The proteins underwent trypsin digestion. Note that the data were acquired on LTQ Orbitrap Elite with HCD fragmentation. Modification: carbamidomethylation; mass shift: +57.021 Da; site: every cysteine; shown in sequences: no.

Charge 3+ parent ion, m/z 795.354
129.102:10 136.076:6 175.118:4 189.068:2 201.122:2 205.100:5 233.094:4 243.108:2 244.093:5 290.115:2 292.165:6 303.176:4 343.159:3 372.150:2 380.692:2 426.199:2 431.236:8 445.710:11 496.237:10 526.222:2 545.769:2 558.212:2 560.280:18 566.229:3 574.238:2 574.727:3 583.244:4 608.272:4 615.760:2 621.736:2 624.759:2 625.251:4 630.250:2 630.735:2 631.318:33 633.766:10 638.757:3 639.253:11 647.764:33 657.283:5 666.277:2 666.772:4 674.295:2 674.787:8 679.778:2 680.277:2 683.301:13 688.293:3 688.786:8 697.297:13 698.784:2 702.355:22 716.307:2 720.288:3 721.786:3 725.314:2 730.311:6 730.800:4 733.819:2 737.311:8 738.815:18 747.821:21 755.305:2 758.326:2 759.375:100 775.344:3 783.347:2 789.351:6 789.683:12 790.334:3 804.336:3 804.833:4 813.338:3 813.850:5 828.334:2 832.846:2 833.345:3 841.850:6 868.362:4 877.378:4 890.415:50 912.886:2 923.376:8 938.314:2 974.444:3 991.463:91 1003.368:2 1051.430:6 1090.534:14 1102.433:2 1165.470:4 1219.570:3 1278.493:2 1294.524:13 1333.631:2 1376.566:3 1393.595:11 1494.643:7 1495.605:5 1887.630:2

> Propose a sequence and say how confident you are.
YKDSNEGEQNEVTMGAAEQQR (confident)

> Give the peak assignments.
136.08 (Y immonium) | 175.12 (y1) | 189.07 (int(MG)) | 201.12 (int(VT)) | 205.10 (int(TM-CO)) | 233.09 (int(TM)) | 243.11 (int(QN)) | 244.09 (int(NE)) | 290.12 (int(TMG)) | 292.17 (b2) | 303.18 (y2) | 343.16 (int(NEV)) | 372.15 (int(EQN)) | 431.24 (y3) | 445.71 (y8++) | 496.24 (y9++) | 526.22 (b9++) | 545.77 (y10++) | 560.28 (y4) | 574.24 (b10-H2O++) | 574.73 (b10-NH3++) | 583.24 (b10++) | 608.27 (b5) | 631.32 (y5) | 638.76 (b11-H2O++) | 639.25 (b11-NH3++) | 647.76 (b11++) | 688.29 (b12-H2O++) | 688.79 (b12-NH3++) | 697.30 (b12++) | 702.36 (y6) | 720.29 (b6-NH3) | 737.31 (b6) | 738.82 (b13-H2O++) | 747.82 (b13++) | 759.38 (y7) | 789.35 (precursor-H2O+++) | 789.68 (precursor-NH3+++) | 804.34 (b14-H2O++) | 804.83 (b14-NH3++) | 813.34 (b14++) | 832.85 (b15-H2O++) | 833.35 (b15-NH3++) | 841.85 (b15++) | 868.36 (b16-H2O++) | 877.38 (b16++) | 890.42 (y8) | 912.89 (b17++) | 923.38 (b8) | 974.44 (y9-NH3) | 991.46 (y9) | 1051.43 (b9) | 1090.53 (y10) | 1165.47 (b10) | 1219.57 (y11) | 1294.52 (b11) | 1333.63 (y12) | 1376.57 (b12-NH3) | 1393.60 (b12) | 1494.64 (b13)

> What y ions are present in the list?
y1, y2, y3, y4, y5, y6, y7, y8, y9, y10, y11 and y12.

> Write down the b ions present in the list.
b2, b5, b6, b8, b9, b10, b11, b12, b13, b14, b15, b16 and b17.